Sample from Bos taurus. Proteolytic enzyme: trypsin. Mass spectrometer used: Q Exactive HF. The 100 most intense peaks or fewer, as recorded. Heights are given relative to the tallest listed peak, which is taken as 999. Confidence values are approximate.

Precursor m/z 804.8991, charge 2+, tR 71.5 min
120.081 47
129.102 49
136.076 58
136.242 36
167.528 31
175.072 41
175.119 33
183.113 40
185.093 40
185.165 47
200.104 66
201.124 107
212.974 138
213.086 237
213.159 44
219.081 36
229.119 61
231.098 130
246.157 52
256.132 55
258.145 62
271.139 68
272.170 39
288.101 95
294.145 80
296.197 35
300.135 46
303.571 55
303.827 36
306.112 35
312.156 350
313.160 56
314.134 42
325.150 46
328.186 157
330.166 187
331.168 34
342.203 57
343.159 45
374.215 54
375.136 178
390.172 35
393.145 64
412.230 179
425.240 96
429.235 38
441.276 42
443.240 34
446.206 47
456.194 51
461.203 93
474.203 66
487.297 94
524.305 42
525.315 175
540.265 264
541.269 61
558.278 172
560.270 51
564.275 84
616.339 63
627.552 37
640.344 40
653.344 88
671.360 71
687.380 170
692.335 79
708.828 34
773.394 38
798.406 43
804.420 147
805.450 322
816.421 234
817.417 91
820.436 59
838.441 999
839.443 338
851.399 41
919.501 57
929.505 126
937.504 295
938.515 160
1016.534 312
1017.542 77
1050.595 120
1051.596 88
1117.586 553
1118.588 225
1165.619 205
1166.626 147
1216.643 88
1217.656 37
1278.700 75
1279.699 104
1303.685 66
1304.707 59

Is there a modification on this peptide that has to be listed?
The answer is no.

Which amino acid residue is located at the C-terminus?
R, arginine.

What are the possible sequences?
SSMSVTSLEAELQAR [firm, 99%]

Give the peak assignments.
175.072 b2, 175.119 y1, 246.157 y2, 288.101 b3-H2O, 306.112 b3, 374.215 y3, 375.136 b4-H2O, 393.145 b4, 474.203 b5-H2O, 487.297 y4, 616.339 y5, 687.380 y6, 798.406 y7-H2O, 816.421 y7, 817.417 y7 13C, 929.505 y8, 1016.534 y9, 1017.542 y9 13C, 1117.586 y10, 1118.588 y10 13C, 1216.643 y11, 1217.656 y11 13C, 1303.685 y12
Probably mixed in: ETVLDIVPTDIHQK [z=2] - 231.098 b2, 330.166 b3, 412.230 y3, 525.315 y4, 558.278 b5, 640.344 y5, 671.360 b6, 838.441 y7, 937.504 y8, 1050.595 y9, 1165.619 y10, 1278.700 y11